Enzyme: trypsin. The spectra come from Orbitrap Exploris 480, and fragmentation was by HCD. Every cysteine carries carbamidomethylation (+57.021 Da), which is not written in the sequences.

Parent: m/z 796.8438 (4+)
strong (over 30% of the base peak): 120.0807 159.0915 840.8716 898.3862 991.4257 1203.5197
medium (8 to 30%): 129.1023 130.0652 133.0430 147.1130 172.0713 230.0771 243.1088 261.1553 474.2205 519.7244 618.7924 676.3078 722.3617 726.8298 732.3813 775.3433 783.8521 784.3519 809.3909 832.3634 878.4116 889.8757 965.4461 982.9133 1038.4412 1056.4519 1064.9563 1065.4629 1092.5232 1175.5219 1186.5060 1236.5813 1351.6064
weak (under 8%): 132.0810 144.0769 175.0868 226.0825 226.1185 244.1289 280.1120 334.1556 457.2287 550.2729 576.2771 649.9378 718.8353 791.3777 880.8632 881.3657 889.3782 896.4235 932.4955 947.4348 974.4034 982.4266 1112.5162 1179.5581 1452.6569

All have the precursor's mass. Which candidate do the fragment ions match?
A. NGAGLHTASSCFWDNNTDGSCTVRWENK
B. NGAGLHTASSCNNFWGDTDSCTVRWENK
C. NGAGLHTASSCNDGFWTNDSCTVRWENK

Candidate A, NGAGLHTASSCFWDNNTDGSCTVRWENK.

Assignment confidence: high, 99%
Assigned peaks:
* 120.0807 = immonium F
* 129.1023 = y1-H2O
* 133.0430 = immonium C(cam)
* 144.0769 = a2
* 147.1130 = y1
* 159.0915 = immonium W
* 172.0713 = b2
* 226.0825 = b3-NH3
* 230.0771 = int(DN)
* 243.1088 = b3
* 244.1289 = y2-NH3
* 261.1553 = y2
* 334.1556 = int(FW)
* 519.7244 = b11-H2O^2
* 550.2729 = b6
* 576.2771 = y4
* 618.7924 = y10^2
* 676.3078 = y11^2
* 722.3617 = b8
* 726.8298 = y12^2
* 732.3813 = y5
* 775.3433 = y13-NH3^2
* 783.8521 = y13^2
* 784.3519 = y13^2 M+1
* 791.3777 = b9-H2O
* 809.3909 = b9
* 832.3634 = y14-NH3^2
* 840.8716 = y14^2
* 878.4116 = b10-H2O
* 889.3782 = y15-H2O^2
* 889.8757 = y15-NH3^2
* 896.4235 = b10
* 898.3862 = y15^2
* 932.4955 = y7
* 982.4266 = y16-H2O^2
* 982.9133 = y16-NH3^2
* 991.4257 = y16^2
* 1038.4412 = b11-H2O
* 1056.4519 = b11
* 1064.9563 = y17^2
* 1065.4629 = y17^2 M+1
* 1092.5232 = y8
* 1175.5219 = a12
* 1179.5581 = y9
* 1203.5197 = b12
* 1236.5813 = y10
* 1351.6064 = y11
* 1452.6569 = y12